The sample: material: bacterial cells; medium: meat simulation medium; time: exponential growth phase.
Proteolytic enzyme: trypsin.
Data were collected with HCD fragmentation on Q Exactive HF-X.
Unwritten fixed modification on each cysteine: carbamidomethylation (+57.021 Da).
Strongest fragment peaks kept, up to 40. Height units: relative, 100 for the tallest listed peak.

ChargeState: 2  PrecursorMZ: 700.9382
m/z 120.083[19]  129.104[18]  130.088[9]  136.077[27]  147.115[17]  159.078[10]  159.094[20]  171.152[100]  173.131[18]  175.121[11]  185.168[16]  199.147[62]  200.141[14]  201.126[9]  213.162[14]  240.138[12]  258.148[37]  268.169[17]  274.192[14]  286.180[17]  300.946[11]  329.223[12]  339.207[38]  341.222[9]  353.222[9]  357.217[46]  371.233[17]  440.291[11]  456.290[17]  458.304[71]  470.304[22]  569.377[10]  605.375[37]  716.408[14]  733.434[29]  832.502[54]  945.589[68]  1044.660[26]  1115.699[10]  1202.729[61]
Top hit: VVSAVLVQFPTLK
Reliability: high, 99%
Modifications: none | Chemical formula: C67H113N15O17 | Backbone bonds with an ion: 9 of 12 | Protein match: Putative pyruvate, phosphate dikinase regulatory protein (RAK27_04900, A0AAW9K2M5) | Protein positions: 21-33
Marked peaks: Imm-F = 120.083, y1-H2O = 129.104, y1-NH3 = 130.088, y1 = 147.115, int(SA) = 159.078, a2 = 171.152, int(VL-CO) = 185.168, b2 = 199.147, int(VL) = 213.162, int(VSA-H2O) = 240.138, int(VSA) = 258.148, b3-H2O = 268.169, b3 = 286.180, a4 = 329.223, b4-H2O = 339.207, int(LVQ) = 341.222, b4 = 357.217, int(SAVL) = 371.233, y4-H2O = 440.291, b5 = 456.290, y4 = 458.304, b6 = 569.377, y5 = 605.375, y6-NH3 = 716.408, y6 = 733.434, y7 = 832.502, y8 = 945.589, y9 = 1044.660, y10 = 1115.699, y11 = 1202.729